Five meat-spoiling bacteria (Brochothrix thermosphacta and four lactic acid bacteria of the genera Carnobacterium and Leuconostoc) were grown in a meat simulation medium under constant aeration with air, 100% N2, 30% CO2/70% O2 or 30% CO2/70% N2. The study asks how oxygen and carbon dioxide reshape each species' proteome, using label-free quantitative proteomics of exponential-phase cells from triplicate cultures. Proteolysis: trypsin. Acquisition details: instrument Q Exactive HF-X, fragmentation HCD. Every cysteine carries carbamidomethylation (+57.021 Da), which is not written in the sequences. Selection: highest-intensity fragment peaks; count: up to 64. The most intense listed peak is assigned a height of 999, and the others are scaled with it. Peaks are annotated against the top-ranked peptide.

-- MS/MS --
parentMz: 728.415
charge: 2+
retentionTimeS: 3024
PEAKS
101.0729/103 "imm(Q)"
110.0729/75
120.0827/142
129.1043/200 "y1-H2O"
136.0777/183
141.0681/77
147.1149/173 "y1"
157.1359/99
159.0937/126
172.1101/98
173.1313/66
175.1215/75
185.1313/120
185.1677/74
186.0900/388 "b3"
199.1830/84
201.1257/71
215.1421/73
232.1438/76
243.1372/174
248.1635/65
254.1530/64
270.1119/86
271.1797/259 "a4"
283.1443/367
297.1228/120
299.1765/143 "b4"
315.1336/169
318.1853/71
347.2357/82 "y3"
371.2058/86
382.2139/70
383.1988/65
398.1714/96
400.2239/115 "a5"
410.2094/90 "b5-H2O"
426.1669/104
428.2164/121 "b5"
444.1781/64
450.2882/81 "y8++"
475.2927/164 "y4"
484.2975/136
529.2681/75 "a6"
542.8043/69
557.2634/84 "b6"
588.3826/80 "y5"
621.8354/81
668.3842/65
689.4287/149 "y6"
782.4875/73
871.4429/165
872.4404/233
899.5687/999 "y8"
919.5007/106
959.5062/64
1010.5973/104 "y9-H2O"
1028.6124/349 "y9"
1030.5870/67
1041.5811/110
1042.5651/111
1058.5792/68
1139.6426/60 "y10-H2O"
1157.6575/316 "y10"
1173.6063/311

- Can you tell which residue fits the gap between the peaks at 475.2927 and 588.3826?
  That is a gap of 113.0899, so it matches leucine or isoleucine (L/I) (residue mass 113.0841).

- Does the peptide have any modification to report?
  None to report.

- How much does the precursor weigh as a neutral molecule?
  1454.815 Da [(m/z − 1.00728) × 2].

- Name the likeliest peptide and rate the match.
  GGALEEPITIQSIK [0.99]

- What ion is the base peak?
  The peak at m/z 899.5687 is y8: the last 8 residues (PITIQSIK), charge 1+.

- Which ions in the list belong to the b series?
  b3, b4, b5 and b6.

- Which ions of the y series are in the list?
  y1, y3, y4, y5, y6, y8, y9 and y10.